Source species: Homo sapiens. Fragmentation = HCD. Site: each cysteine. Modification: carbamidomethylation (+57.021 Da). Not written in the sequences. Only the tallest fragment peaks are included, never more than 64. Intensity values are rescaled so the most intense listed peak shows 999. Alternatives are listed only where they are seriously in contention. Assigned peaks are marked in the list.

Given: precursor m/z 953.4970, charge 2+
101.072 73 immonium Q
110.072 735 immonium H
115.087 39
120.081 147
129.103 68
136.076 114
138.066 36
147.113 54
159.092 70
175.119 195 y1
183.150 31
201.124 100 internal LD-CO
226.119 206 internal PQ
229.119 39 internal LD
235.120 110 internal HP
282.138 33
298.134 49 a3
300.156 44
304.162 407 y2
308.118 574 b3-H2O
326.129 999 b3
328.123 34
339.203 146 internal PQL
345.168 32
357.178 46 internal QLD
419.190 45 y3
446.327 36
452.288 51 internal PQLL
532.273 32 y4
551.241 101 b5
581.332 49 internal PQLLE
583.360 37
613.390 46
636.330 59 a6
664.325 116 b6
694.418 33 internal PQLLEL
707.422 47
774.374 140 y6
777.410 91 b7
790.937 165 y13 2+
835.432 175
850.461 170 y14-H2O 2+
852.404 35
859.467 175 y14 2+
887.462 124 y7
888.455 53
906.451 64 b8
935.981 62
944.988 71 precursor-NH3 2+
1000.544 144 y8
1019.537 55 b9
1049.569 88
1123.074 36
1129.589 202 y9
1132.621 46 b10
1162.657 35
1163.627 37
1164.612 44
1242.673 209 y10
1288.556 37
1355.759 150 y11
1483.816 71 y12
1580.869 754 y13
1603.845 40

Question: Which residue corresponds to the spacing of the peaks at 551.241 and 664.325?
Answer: Gap: 113.084 | Match: leucine or isoleucine (L/I) | Residue mass: 113.084

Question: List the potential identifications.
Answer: GMHPQLLELLNQLDER (0.99)

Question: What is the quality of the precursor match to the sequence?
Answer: Using the theoretical m/z of 953.4962, one obtains an error of +0.8 ppm.

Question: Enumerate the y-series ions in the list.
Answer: y1, y2, y3, y4, y6, y7, y8, y9, y10, y11, y12, y13 and y14.